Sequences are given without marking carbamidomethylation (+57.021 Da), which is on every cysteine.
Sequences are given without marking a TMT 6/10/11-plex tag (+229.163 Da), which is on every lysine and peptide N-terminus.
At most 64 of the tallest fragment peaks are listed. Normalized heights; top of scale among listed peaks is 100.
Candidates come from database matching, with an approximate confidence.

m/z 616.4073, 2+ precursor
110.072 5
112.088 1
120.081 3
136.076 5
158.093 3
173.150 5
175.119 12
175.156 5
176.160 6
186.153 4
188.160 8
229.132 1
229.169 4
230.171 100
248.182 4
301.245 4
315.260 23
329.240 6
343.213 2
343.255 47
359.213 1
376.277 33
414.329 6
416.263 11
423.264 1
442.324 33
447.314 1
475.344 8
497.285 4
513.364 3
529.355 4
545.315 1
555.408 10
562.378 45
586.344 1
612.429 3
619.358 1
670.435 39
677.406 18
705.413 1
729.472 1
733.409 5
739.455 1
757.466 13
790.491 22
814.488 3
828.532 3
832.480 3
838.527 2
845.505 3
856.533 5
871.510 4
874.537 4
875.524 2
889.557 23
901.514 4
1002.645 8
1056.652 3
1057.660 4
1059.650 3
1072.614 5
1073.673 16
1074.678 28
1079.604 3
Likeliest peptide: LVLDSVK
Reliability: confident
Calculated monoisotopic mass: 1230.7953 Da; Explained intensity: 67%; Bond coverage: 6 of 6; Source protein: Tubulin-specific chaperone A (TBCA, O75347); Position in protein: 99-105; Taxon: Homo sapiens; Precursor neutral mass: 1230.800 Da
Annotation: tag ion at 230.171 | a1 at 315.260 | b1 at 343.255 | y1 at 376.277 | a2 at 414.329 | b2 at 442.324 | y2 at 475.344 | b3 at 555.408 | y3 at 562.378 | b4 at 670.435 | y4 at 677.406 | a5 at 729.472 | b5-H2O at 739.455 | b5 at 757.466 | y5 at 790.491 | b6-H2O at 838.527 | b6 at 856.533 | y6 at 889.557
Further peaks fit a co-eluting peptide: VLSIGDGIAR [z=2] - y1 at 175.119 | y4 at 416.263 | b3 at 529.355 | b6 at 814.488 | b7 at 871.510 | y9 at 901.514

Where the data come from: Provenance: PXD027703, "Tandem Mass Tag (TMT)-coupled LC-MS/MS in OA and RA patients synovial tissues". Species sampled: Homo sapiens. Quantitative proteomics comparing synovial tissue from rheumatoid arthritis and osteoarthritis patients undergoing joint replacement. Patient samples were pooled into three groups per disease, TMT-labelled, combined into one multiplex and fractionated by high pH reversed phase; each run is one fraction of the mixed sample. Digestion of the proteins employed trypsin. Precursors were fragmented using HCD; instrument: Q Exactive.